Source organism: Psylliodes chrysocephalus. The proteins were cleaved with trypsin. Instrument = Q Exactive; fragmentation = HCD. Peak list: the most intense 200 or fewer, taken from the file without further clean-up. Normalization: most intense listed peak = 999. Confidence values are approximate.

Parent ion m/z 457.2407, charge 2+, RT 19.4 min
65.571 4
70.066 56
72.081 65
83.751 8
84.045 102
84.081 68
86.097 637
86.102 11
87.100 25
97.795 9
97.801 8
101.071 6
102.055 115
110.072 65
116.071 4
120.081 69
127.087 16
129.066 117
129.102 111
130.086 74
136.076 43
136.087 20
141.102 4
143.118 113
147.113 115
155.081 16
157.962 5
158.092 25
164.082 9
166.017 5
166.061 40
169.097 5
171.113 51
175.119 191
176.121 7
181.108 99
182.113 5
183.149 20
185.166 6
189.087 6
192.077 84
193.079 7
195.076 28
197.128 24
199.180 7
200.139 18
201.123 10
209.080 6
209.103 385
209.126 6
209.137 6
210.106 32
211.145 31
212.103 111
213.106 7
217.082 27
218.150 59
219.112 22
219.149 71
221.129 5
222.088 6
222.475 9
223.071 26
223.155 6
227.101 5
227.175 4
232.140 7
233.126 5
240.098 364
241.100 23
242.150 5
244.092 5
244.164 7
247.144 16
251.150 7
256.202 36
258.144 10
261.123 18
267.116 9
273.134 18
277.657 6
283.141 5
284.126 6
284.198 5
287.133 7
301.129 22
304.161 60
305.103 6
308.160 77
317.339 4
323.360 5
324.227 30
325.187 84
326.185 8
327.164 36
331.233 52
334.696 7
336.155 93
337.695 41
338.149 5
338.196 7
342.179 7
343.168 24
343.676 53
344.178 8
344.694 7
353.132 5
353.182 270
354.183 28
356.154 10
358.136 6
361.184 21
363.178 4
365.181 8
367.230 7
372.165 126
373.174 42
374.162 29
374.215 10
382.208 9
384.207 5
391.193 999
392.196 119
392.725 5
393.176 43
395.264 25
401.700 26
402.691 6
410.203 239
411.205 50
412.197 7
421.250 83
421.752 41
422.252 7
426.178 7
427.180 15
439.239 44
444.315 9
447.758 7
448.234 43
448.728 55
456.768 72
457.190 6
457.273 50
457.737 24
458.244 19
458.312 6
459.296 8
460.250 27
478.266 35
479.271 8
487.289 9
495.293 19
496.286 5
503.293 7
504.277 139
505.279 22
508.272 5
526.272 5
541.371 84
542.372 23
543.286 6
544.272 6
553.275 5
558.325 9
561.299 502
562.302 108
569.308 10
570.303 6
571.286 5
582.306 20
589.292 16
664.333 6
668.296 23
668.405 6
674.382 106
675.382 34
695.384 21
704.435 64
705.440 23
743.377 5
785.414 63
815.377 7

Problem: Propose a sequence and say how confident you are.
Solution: GLGPEVEGR
Conf.: 98%
Runners-up: none

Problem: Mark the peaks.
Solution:
y1	175.119
y2	232.140
y3	361.184
y4	460.250
y5	589.292
y6^2+	343.676
b2	171.113
b4	325.187
y1-NH3	158.092
y3-H2O	343.168
y5-H2O	571.286
y7-H2O^2+	363.178
b7-H2O	664.333
a2	143.118
a3	200.139
prec-H2O^2+	448.234
prec-NH3^2+	448.728
imm. P	70.066
imm. V	72.081
imm. E-H2O	84.045
imm. L/I	86.097
imm. E	102.055
imm. L/I isotope	87.100
y1 isotope	176.121
y6^2+ isotope	344.178
Looks chimeric with: AHYPILAK (2+, m/z 456.77): y1 147.113, b2 209.103, y2 218.150, y3 331.233, b3 372.165, y4 444.315, y5 541.371, b5 582.306, b6 695.384, y6 704.435